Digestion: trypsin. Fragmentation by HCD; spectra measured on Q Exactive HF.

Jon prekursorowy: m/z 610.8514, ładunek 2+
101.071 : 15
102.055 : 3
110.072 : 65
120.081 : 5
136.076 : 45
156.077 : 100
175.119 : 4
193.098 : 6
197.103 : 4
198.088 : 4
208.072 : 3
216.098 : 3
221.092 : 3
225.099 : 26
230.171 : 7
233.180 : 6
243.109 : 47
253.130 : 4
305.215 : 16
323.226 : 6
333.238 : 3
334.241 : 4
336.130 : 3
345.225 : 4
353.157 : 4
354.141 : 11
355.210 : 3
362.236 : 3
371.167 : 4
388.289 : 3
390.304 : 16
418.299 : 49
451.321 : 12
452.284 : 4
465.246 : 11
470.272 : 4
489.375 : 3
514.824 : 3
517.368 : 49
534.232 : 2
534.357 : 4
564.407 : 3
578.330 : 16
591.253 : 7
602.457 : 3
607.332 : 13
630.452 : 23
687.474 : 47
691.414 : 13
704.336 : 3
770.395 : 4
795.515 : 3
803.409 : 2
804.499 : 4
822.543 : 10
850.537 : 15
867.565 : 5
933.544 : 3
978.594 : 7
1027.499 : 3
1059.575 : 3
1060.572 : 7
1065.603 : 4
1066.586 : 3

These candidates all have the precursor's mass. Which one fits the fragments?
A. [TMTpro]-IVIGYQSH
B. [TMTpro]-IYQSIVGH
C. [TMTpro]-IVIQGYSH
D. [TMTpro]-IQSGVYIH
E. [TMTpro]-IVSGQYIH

Which one? A, [TMTpro]-IVIGYQSH. b and y ion matches: 13 for A, 3 for B, 9 for C, 3 for D and 5 for E.

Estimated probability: 99%
Annotated peaks:
156.077,y1
110.072,Imm-H
517.368,b2
418.299,b1
687.474,b4
243.109,y2
136.076,Imm-Y
225.099,y2-H2O
630.452,b3
390.304,a1
305.215,whole tag
850.537,b5
101.071,Imm-Q
354.141,y3-NH3
822.543,a5
978.594,b6
591.253,y5
193.098,int(GY-CO)
371.167,y3
353.157,y3-H2O
198.088,int(QS-H2O)
704.336,y6
221.092,int(GY)
489.375,a2
602.457,a3
216.098,int(QS)
803.409,y7
534.232,y4